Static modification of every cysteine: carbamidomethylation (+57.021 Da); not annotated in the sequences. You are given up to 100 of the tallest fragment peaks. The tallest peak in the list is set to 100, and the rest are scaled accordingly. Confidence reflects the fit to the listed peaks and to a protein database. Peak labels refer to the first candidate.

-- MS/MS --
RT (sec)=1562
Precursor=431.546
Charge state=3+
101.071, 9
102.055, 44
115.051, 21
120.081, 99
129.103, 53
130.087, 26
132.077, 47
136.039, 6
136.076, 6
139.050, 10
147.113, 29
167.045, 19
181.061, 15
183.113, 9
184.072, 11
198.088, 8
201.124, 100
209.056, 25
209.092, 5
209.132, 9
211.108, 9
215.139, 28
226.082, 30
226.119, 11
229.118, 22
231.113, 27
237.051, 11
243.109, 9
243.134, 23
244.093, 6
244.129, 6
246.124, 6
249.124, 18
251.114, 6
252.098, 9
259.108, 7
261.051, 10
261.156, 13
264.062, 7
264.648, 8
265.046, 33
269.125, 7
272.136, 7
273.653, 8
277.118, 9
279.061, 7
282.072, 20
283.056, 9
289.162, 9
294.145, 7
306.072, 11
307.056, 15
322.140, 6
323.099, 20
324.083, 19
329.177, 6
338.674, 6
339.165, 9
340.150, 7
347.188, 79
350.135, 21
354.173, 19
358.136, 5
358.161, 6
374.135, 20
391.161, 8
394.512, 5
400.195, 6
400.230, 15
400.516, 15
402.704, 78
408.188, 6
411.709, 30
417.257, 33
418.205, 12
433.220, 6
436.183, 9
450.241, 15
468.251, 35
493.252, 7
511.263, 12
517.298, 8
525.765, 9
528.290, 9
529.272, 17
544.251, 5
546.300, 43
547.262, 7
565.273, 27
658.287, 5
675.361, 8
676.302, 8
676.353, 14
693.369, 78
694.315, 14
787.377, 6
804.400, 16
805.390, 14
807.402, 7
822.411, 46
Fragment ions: 147.113 (y1 +K) | 261.156 (y2 +N) | 417.257 (y3 +R) | 209.132 (y3++) | 546.300 (y4 +E) | 273.653 (y4++) | 693.369 (y5 +F) | 347.188 (y5++) | 822.411 (y6 +E) | 411.709 (y6++) | 468.251 (y7++ +L) | 525.765 (y8++ +D) | 243.109 (b2 +NQ) | 358.136 (b3 +D) | 129.103 (y1-H2O) | 130.087 (y1-NH3) | 244.129 (y2-NH3) | 400.230 (y3-NH3) | 528.290 (y4-H2O) | 529.272 (y4-NH3) | 264.648 (y4-H2O++) | 675.361 (y5-H2O) | 338.674 (y5-NH3++) | 804.400 (y6-H2O) | 805.390 (y6-NH3) | 402.704 (y6-H2O++) | 226.082 (b2-NH3) | 201.124 (internal-DL-CO) | 215.139 (internal-LE-CO) | 229.118 (internal-DL) | 243.134 (internal-LE) | 244.093 (internal-QD) | 249.124 (internal-EF-CO) | 259.108 (internal-EF-H2O) | 277.118 (internal-EF) | 340.150 (internal-DLE-H2O) | 358.161 (internal-DLE) | 400.195 (internal-ERN) | 433.220 (internal-FER) | 547.262 (internal-FERN) | 101.071 (imm(Q)) | 102.055 (imm(E)) | 120.081 (imm(F))
Best match: NQDLEFERNK
Chance of being right: 99%
Monoisotopic mass: 1291.6157 Da | Backbone bonds with an ion: 8 of 9 | Species: Mus musculus | Precursor neutral mass: 1291.616 Da | Residues whose order the peaks leave open: N1-Q2

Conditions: Sample source (organism): Mus musculus. Recorded for this sample: fraction: SAX fraction pH 11. Digestion enzyme: trypsin. MS2 fragmentation method: HCD.